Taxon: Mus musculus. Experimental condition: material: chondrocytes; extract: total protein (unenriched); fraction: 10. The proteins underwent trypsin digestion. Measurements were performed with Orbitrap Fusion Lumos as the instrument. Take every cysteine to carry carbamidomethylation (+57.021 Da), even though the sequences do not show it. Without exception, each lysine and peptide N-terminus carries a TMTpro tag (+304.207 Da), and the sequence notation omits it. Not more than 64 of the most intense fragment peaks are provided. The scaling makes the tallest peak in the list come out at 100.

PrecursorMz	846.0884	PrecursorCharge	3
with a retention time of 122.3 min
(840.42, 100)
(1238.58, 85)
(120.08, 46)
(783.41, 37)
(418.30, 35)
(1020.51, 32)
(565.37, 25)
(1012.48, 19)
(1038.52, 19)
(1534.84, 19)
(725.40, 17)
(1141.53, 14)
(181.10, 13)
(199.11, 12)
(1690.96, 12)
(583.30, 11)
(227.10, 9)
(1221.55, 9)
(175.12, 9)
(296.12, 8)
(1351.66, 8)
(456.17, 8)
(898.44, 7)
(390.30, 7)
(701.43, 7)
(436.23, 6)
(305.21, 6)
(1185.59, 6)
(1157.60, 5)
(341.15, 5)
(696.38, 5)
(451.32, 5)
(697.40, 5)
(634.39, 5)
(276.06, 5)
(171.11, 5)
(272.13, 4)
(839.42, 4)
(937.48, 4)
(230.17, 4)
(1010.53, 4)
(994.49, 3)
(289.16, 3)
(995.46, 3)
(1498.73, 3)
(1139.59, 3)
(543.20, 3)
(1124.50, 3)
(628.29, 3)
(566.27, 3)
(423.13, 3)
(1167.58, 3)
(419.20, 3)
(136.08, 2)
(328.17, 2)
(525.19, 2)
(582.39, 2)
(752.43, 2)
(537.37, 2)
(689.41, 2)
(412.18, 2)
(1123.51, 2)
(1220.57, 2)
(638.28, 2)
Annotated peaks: b4 840.42, y10 1238.58, immonium F 120.08, y6 783.41, b1 418.30, b6-H2O 1020.51, b2 565.37, y8 1012.48, b6 1038.52, b3 725.40, y9 1141.53, PT-H2O internal 181.10, PT internal 199.11, y4 583.30, PE internal 227.10, y10-NH3 1221.55, y1 175.12, y11 1351.66, PEND internal 456.17, y7 898.44, a1 390.30, y3 436.23, cleaved tag 305.21, b7 1185.59, a7 1157.60, PEN internal 341.15, y5 696.38, a3 697.40, CD internal 276.06, PT-CO internal 171.11, y2-NH3 272.13, b5 937.48, a6 1010.53, y2 289.16, y8-NH3 995.46, y12 1498.73, PENDS internal 543.20, y9-NH3 1124.50, y4-NH3 566.27, FCD internal 423.13, b7-H2O 1167.58, y3-NH3 419.20, a2 537.37, y9-H2O 1123.51, y10-H2O 1220.57
Rank 1: LFCDPTFLPENDSLFFNR
Confidence: 0.99
Formula: C111[13C]7H171N25[15N]2O33S
Theoretical neutral mass: 2535.2429 Da
Cleavages seen: 17 of 17
Protein: Calpain-6 (Capn6, O35646)
Location: 26-43
Species: Mus musculus
Precursor neutral mass: 2535.243 Da